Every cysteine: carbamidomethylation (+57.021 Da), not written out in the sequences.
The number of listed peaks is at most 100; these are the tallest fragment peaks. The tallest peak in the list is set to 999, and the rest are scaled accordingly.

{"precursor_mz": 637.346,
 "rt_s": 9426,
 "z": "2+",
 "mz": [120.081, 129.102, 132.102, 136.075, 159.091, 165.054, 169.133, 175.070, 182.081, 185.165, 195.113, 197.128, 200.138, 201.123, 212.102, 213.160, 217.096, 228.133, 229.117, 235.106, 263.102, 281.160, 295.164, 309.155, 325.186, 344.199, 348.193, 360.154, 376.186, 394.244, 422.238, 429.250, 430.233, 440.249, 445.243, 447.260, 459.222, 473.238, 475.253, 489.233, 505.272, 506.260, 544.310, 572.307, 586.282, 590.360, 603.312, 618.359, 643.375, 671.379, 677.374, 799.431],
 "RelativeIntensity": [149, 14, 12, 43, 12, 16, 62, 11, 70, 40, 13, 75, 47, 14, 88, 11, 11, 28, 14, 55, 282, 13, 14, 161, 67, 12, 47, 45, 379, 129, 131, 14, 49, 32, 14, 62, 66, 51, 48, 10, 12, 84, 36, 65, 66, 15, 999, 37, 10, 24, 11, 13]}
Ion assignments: 120.08 [imm. F], 136.08 [imm. Y], 169.13 [int(VP-CO)], 182.08 [y1+], 185.17 [int(LV-CO)], 195.11 [int(PP)], 197.13 [int(VP)], 200.14 [int(NL-CO)], 201.12 [int(DL-CO)], 212.10 [int(PN)], 213.16 [int(LV)], 228.13 [int(NL)], 229.12 [int(DL)], 235.11 [a2+], 263.10 [b2+], 295.16 [y2+], 309.16 [int(PPN)], 325.19 [int(PNL)], 348.19 [a3+], 376.19 [b3+], 422.24 [int(PPNL)], 447.26 [a4+], 475.25 [b4+], 489.23 [y4-NH3+], 505.27 [int(PVPPN)], 506.26 [y4+], 544.31 [a5+], 572.31 [b5+], 586.28 [y5-NH3+], 603.31 [y5+], 618.36 [int(PVPPNL)], 643.38 [a6+], 671.38 [b6+], 799.43 [y7+]
Potential peptides: {"FDLVPVPPNLY": "firm, 99%"}
Chemical formula: C63H92N12O16
Bonds covered: 8 of 10
Species: Bos taurus
Neutral mass: 1272.677 Da
Order not shown by the fragments: F1-D2, P8-N9

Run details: Digested with trypsin. Spectra were acquired on Q Exactive Plus.